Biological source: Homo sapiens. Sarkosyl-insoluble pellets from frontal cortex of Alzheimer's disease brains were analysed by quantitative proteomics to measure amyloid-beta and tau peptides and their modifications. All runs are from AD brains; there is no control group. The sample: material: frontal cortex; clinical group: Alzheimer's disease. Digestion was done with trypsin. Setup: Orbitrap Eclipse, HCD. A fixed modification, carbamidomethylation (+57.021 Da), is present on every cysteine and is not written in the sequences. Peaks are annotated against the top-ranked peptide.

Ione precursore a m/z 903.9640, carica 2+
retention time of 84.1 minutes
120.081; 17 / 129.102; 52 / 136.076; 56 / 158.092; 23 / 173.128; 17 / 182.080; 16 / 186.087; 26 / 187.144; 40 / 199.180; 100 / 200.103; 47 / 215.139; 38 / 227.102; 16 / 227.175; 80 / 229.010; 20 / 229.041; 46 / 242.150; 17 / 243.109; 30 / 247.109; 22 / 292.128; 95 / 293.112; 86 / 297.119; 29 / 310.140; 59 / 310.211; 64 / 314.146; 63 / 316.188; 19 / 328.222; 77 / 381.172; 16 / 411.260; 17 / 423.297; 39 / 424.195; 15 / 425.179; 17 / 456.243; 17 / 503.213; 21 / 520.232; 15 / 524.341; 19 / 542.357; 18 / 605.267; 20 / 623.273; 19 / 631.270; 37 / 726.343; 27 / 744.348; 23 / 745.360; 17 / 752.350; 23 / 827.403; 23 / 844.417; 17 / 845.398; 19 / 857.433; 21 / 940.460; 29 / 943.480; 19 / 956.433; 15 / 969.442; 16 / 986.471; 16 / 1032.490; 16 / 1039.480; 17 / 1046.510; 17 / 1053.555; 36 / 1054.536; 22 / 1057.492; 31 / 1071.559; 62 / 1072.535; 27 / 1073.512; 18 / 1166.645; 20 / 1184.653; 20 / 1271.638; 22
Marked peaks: y1 +Y = 182.080, y2 +Q = 310.140, y3 +A = 381.172, y5 +QN = 623.273, b2 +II = 227.175, b3 +T = 328.222, b5 +IT = 542.357, b10 = 1071.559, b11 +I = 1184.653, y2-H2O = 292.128, y2-NH3 = 293.112, b3-H2O = 310.211, b4-H2O = 423.297, b5-H2O = 524.341, b10-H2O = 1053.555, b10-NH3 = 1054.536, b11-H2O = 1166.645, a2 = 199.180, internal-NA-CO = 158.092, internal-NA = 186.087, internal-IT-CO = 187.144, internal-AQ = 200.103, internal-IT = 215.139, internal-QI = 242.150, internal-QN = 243.109, internal-QNA = 314.146, internal-TIT = 316.188, immonium Y = 136.076
Sequence: IITITGTQDQIQNAQY - very high
Modified residues: none
Error: -1.4 ppm
Precursor neutral mass: 1805.913 Da
Cleavage: one end was not made by the enzyme
Residues the ladder does not order: I4-T5, G6-Q10, Q12-N13